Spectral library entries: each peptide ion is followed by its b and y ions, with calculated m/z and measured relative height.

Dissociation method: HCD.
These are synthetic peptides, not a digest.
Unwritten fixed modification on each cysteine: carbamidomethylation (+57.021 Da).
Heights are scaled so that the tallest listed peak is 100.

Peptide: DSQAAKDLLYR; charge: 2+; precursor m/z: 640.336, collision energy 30
175.1190	11	y1
203.0663	3	b2
331.1248	16	b3
338.1823	6	y2
402.1619	13	b4
404.2398	3	y6 2+
439.7584	3	y7 2+
451.2664	6	y3
473.1991	7	b5
475.2769	15	y8 2+
539.3062	13	y9 2+
564.3504	19	y4
582.8222	100	y10 2+
601.2940	1	b6
679.3774	25	y5
716.3210	6	b7
807.4723	30	y6
829.4050	3	b8
878.5094	48	y7
942.4891	3	b9
949.5466	53	y8
1077.6051	3	y9

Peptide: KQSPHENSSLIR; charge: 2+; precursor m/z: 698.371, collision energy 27
175.1190	24	y1
257.1608	16	b2
344.1928	42	b3
478.2514	38	y8 2+
526.7778	20	y9 2+
570.2938	43	y10 2+
634.3231	65	y11 2+
818.4366	13	y7
955.4955	9	y8
1052.5483	100	y9
1139.5803	99	y10
1221.6222	10	b11
1267.6389	13	y11

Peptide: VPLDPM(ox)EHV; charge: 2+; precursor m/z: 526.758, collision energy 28
118.0863	1	y1
197.1284	9	b2
255.1452	3	y2
310.2125	2	b3
314.6416	1	y5 2+
372.1551	1	y6 2+
384.1878	1	y3
425.2395	6	b4
428.6971	1	y7 2+
468.2182	7	b8 2+
477.2235	100	y8 2+
531.2231	1	y4
628.2759	25	y5
743.3029	17	y6
798.3702	1	b7
856.3869	17	y7
935.4291	1	b8
953.4397	8	y8

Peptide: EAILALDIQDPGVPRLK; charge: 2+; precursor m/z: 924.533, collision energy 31
147.1128	1	y1
201.0870	21	b2
314.1711	29	b3
416.2980	1	y3
427.2551	9	b4
498.2922	19	b5
513.3508	31	y4
611.3763	5	b6
669.4406	1	y6
711.4092	2	y13 2+
726.4033	11	b7
766.4934	100	y7
767.9512	3	y14 2+
839.4873	2	b8
881.5203	8	y8
1009.5789	13	y9
1082.5729	2	b10
1122.6630	12	y10
1237.6899	18	y11
1350.7739	11	y12
1421.8110	9	y13
1534.8951	4	y14

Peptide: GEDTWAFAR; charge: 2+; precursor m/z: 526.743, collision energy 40
175.1190	100	y1
187.0713	82	b2
246.1561	20	y2
302.0983	12	b3
376.1979	13	y6 2+
393.2245	31	y3
403.1460	7	b4
464.2616	87	y4
650.3409	55	y5
751.3886	29	y6
866.4155	34	y7

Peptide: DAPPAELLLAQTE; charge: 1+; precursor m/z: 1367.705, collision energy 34
148.0604	3	y1
187.0713	1	b2
249.1081	5	y2
284.1241	11	b3
381.1768	5	b4
448.2038	5	y4
452.2140	9	b5
561.2878	4	y5
581.2566	43	b6
674.3719	6	y6
694.3406	93	b7
787.4560	4	y7
807.4247	100	b8
916.4986	1	y8
920.5088	66	b9
991.5459	25	b10
1119.6045	3	b11
1181.6412	29	y11
1220.6521	1	b12

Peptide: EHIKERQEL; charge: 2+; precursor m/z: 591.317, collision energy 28
267.1088	95	b2
380.1928	61	b3
525.7700	47	b8 2+
526.7960	46	y8 2+
545.3042	20	y4
674.3468	46	y5
802.4418	100	y6
915.5258	95	y7

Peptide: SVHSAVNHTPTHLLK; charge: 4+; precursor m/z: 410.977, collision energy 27
147.1128	55	y1
187.1077	34	b2
187.1441	2	y3 2+
241.6215	2	b5 2+
255.6736	17	y4 2+
260.1969	46	y2
306.1974	3	y5 2+
311.8228	3	b9 3+
316.1871	36	y8 3+
324.1666	49	b3
354.2014	11	y9 3+
354.7238	62	y6 2+
373.2809	47	y3
387.2242	7	y10 3+
405.2476	36	y7 2+
410.9033	19	y11 3+
416.7067	16	b8 2+
423.5425	12	b12 3+
439.9140	20	y12 3+
461.2372	5	b13 3+
467.2305	25	b9 2+
473.7771	17	y8 2+
482.2358	32	b5
485.6003	50	y13 3+
498.9319	3	b14 3+
510.3398	24	y4
515.7569	2	b10 2+
530.7985	18	y9 2+
566.2807	15	b11 2+
580.3328	26	y10 2+
581.3042	25	b6
611.3875	16	y5
615.8513	14	y11 2+
634.8102	12	b12 2+
659.3673	14	y12 2+
695.3471	24	b7
708.4403	100	y6
809.4880	27	y7

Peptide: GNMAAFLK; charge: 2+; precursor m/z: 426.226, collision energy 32
147.1128	51	y1
172.0717	82	b2
260.1969	61	y2
303.1122	10	b3
340.6936	2	y6 2+
374.1493	1	b4
407.2653	35	y3
478.3024	100	y4
549.3395	98	y5
680.3800	54	y6

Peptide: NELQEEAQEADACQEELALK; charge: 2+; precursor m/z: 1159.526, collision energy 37
147.1128	22	y1
244.0928	100	b2
260.1969	17	y2
331.2340	28	y3
357.1768	67	b3
444.3181	23	y4
485.2354	8	b4
573.3607	17	y5
614.2780	13	b5
702.4033	16	y6
830.4618	7	y7
990.4924	13	y8
1061.5295	11	y9
1176.5565	9	y10
1247.5936	14	y11
1376.6362	8	y12
1575.7319	5	y14

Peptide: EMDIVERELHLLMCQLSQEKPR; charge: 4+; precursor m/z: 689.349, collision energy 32
175.1190	7	y1
200.6370	2	y3 2+
261.0904	5	b2
272.1717	26	y2
329.1857	6	y8 3+
329.1876	6	y5 2+
372.7036	19	y6 2+
376.1173	8	b3
400.2667	21	y3
429.2456	5	y7 2+
489.2014	4	b4
501.7317	2	b8 2+
529.3093	32	y4
547.2851	9	y13 3+
573.2902	12	y9 2+
584.9798	9	y14 3+
626.8032	27	b10 2+
638.8105	22	y10 2+
657.3679	48	y5
680.0276	5	y16 3+
683.3452	22	b11 2+
695.3525	26	y11 2+
700.0092	3	b17 3+
723.0419	11	y17 3+
739.8872	14	b12 2+
744.3999	100	y6
751.8945	23	y12 2+
756.0647	23	y18 3+
793.7593	15	y19 3+
805.4075	15	b13 2+
820.4240	15	y13 2+
832.1017	48	y20 3+
857.4839	30	y7
875.7819	6	y21 3+
885.4228	22	b14 2+
949.4521	21	b15 2+
985.5425	10	y8
1002.4561	11	b8
1005.9941	3	b16 2+
1115.5402	16	b9
1145.5731	10	y9
1252.5990	5	b10
1276.6136	6	y10

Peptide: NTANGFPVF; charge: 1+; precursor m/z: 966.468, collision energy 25
166.0863	1	y1
216.0979	11	b2
265.1547	3	y2
287.1350	5	b3
362.2074	100	y3
401.1779	8	b4
458.1994	19	b5
509.2758	17	y4
566.2973	4	y5
605.2678	65	b6
680.3402	3	y6
702.3206	3	b7
751.3774	4	y7
801.3890	11	b8
852.4250	1	y8

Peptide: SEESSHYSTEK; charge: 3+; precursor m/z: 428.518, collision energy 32
147.1128	100	y1
217.0819	83	b2
276.1554	19	y2
377.2031	17	y3
382.6823	55	y6 2+
426.1983	29	y7 2+
464.2351	51	y4
469.7143	44	y8 2+
598.7570	4	y10 2+
627.2985	89	y5
764.3574	24	y6
851.3893	16	y7
938.4214	12	y8

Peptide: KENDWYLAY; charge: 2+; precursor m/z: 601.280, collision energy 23
182.0812	79	y1
253.1183	53	y2
366.2024	5	y3
372.1878	1	b3
418.6823	9	b6 2+
475.2243	18	b7 2+
487.2147	3	b4
510.7429	13	b8 2+
529.2657	3	y4
673.2940	10	b5
715.3450	1	y5
836.3574	51	b6
949.4414	100	b7
1020.4785	94	b8